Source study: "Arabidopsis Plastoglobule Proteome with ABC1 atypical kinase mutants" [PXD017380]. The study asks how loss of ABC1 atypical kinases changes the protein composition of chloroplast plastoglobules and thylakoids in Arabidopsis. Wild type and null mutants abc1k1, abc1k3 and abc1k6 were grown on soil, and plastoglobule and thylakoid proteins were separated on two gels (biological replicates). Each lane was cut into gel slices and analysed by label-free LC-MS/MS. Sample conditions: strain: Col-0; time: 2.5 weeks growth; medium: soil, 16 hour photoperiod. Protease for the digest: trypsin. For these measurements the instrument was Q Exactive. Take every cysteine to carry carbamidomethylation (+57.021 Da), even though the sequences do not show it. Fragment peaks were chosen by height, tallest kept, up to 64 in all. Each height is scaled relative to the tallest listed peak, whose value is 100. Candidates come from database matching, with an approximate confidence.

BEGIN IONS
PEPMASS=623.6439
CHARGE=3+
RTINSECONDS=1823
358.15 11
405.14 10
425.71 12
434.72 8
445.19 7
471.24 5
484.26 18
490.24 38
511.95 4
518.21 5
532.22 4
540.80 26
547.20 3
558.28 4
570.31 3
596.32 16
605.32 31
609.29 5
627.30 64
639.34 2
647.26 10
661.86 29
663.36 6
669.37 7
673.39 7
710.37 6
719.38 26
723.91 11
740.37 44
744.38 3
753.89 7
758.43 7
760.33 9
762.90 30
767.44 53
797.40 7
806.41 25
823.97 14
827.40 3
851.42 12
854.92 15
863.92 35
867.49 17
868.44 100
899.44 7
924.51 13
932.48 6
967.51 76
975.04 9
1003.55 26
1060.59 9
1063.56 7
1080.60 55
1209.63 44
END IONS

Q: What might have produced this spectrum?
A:
* AADSSDLELVQLHGNGSR (prob. 99%)

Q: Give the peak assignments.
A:
ion	m/z
y5	490.24
y6 +H	627.30
y7 +L	740.37
y8 +Q	868.44
y8 2+	434.72
y9 +V	967.51
y9 2+	484.26
y10 +L	1080.60
y10 2+	540.80
y11 +E	1209.63
y11 2+	605.32
y12 2+ +L	661.86
y13 2+ +D	719.38
y14 2+ +S	762.90
y15 2+ +S	806.41
y16 2+ +D	863.92
y17 2+ +A	899.44
b6	547.20
y6-H2O	609.29
y8-NH3	851.42
y8-H2O 2+	425.71
y10-NH3	1063.56
y11-H2O 2+	596.32
y13-H2O 2+	710.37
y14-H2O 2+	753.89
y15-H2O 2+	797.40
y16-H2O 2+	854.92
int SDLE	445.19